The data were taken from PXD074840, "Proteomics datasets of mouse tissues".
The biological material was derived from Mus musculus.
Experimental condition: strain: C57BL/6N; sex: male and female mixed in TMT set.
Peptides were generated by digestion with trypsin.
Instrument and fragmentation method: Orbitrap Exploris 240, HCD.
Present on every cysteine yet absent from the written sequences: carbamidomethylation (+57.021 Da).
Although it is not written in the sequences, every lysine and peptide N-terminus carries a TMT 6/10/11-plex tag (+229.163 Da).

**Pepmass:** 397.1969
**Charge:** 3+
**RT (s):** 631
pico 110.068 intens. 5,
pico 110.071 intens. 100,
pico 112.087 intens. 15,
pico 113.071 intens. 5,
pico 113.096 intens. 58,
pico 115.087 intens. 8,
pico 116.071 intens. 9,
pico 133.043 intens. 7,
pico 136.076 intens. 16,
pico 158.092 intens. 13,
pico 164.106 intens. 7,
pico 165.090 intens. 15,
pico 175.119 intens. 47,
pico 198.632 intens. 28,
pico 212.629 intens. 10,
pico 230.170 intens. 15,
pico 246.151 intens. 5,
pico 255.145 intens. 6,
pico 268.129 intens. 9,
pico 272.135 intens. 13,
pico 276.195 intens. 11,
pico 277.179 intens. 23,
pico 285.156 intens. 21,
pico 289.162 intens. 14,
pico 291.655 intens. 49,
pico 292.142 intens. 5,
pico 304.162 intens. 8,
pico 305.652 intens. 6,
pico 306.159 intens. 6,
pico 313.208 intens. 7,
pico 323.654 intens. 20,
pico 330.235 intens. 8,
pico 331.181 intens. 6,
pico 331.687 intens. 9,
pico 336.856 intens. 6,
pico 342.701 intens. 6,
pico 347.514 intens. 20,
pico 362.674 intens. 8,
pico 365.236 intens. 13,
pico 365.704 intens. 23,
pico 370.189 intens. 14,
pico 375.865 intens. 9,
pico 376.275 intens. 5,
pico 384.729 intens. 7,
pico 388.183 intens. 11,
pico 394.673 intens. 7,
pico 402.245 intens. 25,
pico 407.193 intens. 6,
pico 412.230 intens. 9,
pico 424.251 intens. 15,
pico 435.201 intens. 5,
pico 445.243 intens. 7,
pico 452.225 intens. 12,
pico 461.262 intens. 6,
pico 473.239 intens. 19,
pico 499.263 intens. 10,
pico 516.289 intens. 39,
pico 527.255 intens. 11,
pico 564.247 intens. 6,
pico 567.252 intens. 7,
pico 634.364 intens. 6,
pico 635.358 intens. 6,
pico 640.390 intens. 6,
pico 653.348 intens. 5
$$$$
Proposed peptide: M(+15.99)CHNINR (0.99)
Modifications: oxidation on M1
Monoisotopic mass: 1188.5695 Da
Backbone bonds with an ion: 6 of 6
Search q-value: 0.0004
From protein: GMP synthase [glutamine-hydrolyzing] (Gmps, Q3THK7)
Species: Mus musculus
Ions assigned: 110.07 -> immonium H, 112.09 -> immonium R-NH3, 133.04 -> immonium C(cam), 158.09 -> y1-NH3, 175.12 -> y1, 230.17 -> intact tag, 272.14 -> y2-NH3, 289.16 -> y2, 375.87 -> parent-CH4SO^3, 394.67 -> b4^2, 402.25 -> y3, 407.19 -> y6^2, 473.24 -> b2-CH4SO, 499.26 -> y4-NH3, 516.29 -> y4, 653.35 -> y5